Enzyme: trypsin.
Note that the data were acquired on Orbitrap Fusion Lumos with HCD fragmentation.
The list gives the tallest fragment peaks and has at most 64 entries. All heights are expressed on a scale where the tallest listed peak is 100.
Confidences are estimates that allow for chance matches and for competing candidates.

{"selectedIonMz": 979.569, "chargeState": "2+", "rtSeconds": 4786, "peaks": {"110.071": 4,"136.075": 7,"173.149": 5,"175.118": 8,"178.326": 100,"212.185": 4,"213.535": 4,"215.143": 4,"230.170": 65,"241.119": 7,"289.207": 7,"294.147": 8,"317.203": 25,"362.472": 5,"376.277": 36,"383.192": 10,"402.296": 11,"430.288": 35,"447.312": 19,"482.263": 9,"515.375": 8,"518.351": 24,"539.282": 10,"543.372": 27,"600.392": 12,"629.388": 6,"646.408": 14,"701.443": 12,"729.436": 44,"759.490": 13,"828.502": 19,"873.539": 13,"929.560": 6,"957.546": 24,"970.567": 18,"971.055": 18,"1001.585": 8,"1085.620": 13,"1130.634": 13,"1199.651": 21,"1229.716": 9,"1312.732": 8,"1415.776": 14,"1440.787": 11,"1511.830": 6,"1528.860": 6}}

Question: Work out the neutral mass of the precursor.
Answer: With 1.00728 as the proton mass, (m/z − 1.00728) × 2 = 1957.123 Da.

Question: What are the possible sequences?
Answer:
- [TMT6plex]-SLLGEVEQNLQAAK[TMT6plex]: almost certain, 99%

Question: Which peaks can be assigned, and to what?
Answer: cleaved tag = 230.17, b_5 = 729.44, y_1 = 376.28, b_2 = 430.29, b_3 = 543.37, b_1 = 317.20, b_7 = 957.55, y_3 = 518.35, b_9 = 1199.65, y_2 = 447.31, b_6 = 828.50, prec-H2O 2+ = 970.57, prec-NH3 2+ = 971.06, y_4 = 646.41, y_11 = 1415.78, y_8 = 1130.63, y_6 = 873.54, b_8 = 1085.62, y_5 = 759.49, a_5 = 701.44, b_4 = 600.39, a_2 = 402.30, b_11 = 1440.79, y_9 = 1229.72, a_3 = 515.38, b_10 = 1312.73, y_7 = 1001.59, a_1 = 289.21, y_12 = 1528.86, b_12 = 1511.83, y_4-NH3 = 629.39

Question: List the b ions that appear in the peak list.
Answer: b1, b2, b3, b4, b5, b6, b7, b8, b9, b10, b11 and b12.

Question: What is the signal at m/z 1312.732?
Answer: mz=1312.732; ion=b_10; description=the first 10 residues (SLLGEVEQNL), charge 1+